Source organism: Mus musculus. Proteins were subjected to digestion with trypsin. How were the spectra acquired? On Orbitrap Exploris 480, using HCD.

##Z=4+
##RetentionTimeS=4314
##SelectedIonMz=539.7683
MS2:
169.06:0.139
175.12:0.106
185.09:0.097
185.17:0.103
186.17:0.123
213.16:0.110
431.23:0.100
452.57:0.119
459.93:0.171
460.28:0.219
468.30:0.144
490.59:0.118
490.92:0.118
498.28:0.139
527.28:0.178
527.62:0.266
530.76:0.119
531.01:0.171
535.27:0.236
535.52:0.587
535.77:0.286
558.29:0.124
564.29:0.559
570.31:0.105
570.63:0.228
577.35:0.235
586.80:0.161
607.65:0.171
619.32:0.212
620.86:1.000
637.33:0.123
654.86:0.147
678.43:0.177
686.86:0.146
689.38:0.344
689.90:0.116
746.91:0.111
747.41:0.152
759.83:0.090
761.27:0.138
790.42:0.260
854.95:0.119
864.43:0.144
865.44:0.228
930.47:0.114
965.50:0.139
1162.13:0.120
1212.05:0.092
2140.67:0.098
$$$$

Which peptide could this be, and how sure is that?
QGDFESDHSGYVRPLPVPR
Certainty: 0.99

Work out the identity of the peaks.
175.12 -> y1, 468.30 -> y4, 678.43 -> y6, 577.35 -> y10(2+), 620.86 -> y11(2+), 689.38 -> y12(2+), 459.93 -> y12(3+), 746.91 -> y13(2+), 498.28 -> y13(3+), 790.42 -> y14(2+), 527.28 -> y14(3+), 854.95 -> y15(2+), 570.31 -> y15(3+), 619.32 -> y16(3+), 169.06 -> b2-NH3, 761.27 -> b7-H2O, 535.27 -> precursor-H2O(4+), 535.52 -> precursor-NH3(4+), 527.62 -> y14(3+)+i, 535.77 -> precursor-NH3(4+)+i, 747.41 -> y13(2+)+i

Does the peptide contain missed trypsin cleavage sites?
No site was missed.

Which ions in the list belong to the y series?
y1, y4, y6, y10, y11, y12, y13, y14, y15 and y16.

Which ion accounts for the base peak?
m/z 620.86 is assigned as y11(2+), that is, the last 11 residues (SGYVRPLPVPR), charge 2+.

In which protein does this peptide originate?
Structural maintenance of chromosomes flexible hinge domain-containing protein 1 (Smchd1, Q6P5D8), residues 208 to 226.